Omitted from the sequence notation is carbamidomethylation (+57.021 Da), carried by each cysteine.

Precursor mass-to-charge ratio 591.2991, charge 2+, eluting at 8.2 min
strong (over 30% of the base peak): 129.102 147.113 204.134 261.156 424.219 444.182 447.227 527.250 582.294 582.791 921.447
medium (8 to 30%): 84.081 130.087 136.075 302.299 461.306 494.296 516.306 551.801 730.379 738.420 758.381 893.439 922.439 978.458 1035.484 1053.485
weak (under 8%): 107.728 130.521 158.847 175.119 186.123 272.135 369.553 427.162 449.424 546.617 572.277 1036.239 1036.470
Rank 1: RDGDKSVYGGK, 99%
Intensity explained: 80%
Cleavages seen: 7 of 10
Stretches of unproven order: R1-D2, G3-D4, S6-V7
Peaks accounted for:
84.08  imm K-NH3
129.10  y1-H2O+
130.09  y1-NH3+
136.08  imm Y
147.11  y1+
186.12  y2-H2O+
204.13  y2+
261.16  y3+
272.14  b2+
424.22  y4+
427.16  b4-NH3+
444.18  b4+
447.23  y9-NH3++
572.28  b5+
582.29  parent-H2O++
582.79  parent-NH3++
730.38  a7+
738.42  y7+
758.38  b7+
893.44  y9-NH3+
921.45  b8+
978.46  b9+
1035.48  b10+

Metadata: The peptides come from proteins digested with trypsin.